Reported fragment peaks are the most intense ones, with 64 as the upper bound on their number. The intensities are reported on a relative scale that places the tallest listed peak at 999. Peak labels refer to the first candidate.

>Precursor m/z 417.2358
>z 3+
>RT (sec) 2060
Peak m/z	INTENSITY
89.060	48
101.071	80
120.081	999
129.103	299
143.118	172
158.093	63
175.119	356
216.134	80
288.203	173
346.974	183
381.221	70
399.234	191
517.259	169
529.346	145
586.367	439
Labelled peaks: y1 (175.119) | y2 (288.203) | y4 (529.346) | y5 (586.367) | b2 (216.134) | b5 (517.259) | y1-NH3 (158.093) | y3-NH3 (399.234) | imm(Q) (101.071) | imm(F) (120.081)
Rank 1: SKVSDFGLQLR 0.99
Modifications: none
Precursor mass error: +2.3 ppm
Cleavages seen: 6 of 10
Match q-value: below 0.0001
Source protein: Small ribosomal subunit protein uS4 (rpsD, B8H053)
Taxon: Caulobacter vibrioides
Measured neutral mass: 1248.686 Da

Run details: organism=Caulobacter vibrioides. Sample details: strain: NA1000 derivative; material: cells; extract: anti-FLAG co-immunoprecipitation after formaldehyde crosslinking. Proteins were proteolysed with trypsin. Instrument: Q Exactive Plus; fragmentation: HCD.